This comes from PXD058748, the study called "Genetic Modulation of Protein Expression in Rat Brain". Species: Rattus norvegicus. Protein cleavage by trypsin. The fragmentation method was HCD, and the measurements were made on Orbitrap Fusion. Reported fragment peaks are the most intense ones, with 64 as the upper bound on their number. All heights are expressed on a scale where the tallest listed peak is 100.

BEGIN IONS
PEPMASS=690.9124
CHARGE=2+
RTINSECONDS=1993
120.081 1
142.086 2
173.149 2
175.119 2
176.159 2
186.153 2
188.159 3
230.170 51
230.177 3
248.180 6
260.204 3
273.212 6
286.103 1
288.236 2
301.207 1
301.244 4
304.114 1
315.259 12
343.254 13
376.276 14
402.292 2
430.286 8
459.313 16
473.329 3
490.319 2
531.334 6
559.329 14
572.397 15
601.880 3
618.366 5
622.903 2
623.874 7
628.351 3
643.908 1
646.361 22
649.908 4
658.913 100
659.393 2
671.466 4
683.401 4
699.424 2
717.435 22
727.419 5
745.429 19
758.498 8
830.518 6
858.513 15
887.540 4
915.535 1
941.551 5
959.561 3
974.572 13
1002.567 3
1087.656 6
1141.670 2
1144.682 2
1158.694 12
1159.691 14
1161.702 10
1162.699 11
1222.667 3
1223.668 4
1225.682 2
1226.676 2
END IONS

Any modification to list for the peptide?
Yes, it has a TMT 6/10/11-plex tag on the N-terminus, oxidation on M7 and a TMT 6/10/11-plex tag on K8.

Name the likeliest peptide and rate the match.
[TMT6plex]-LSESVLM[Oxidation]K[TMT6plex]
Confidence: almost certain

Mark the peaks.
658.913 p-CH4SO++, 230.170 tag ion, 646.361 b4+, 717.435 a5+, 745.429 b5+, 459.313 y2-CH4SO+, 858.513 b6+, 572.397 y3-CH4SO+, 559.329 b3+, 376.276 y1+, 974.572 y7-CH4SO+, 343.254 b1+, 315.259 a1+, 758.498 y5-CH4SO+, 430.286 b2+, 830.518 a6+, 531.334 a3+, 941.551 b7-CH4SO+, 618.366 a4+, 727.419 b5-H2O+, 671.466 y4-CH4SO+, 887.540 y6-CH4SO+, 628.351 b4-H2O+, 402.292 a2+, 304.114 int SES, 286.103 int SES-H2O

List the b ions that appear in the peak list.
b1, b2, b3, b4, b5 and b6.

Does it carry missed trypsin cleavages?
Missed sites: 0.